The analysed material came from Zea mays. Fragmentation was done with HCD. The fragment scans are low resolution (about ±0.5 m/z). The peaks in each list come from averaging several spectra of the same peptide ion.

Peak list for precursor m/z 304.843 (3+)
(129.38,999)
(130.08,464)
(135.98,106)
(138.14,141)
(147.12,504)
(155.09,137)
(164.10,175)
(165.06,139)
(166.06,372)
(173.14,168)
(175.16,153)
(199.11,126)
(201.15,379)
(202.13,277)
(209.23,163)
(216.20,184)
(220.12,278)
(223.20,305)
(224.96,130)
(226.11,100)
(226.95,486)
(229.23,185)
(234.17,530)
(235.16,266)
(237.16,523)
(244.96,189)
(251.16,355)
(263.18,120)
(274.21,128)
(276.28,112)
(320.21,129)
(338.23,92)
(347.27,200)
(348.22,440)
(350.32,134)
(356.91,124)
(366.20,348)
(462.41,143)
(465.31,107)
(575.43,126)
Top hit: TVHLDLSK (high, 99%)
Modifications: none; Molecular formula: C40H69N11O13; Monoisotopic mass: 911.5076 Da; Matched intensity: 26%; Order taken from the database: T1-V2
Labelled peaks: 147.12 [y1], 234.17 [y2], 347.27 [y3], 462.41 [y4], 575.43 [y5], 356.91 [y6++], 201.15 [b2], 338.23 [b3], 216.20 [y2-H2O], 320.21 [b3-H2O], 173.14 [a2]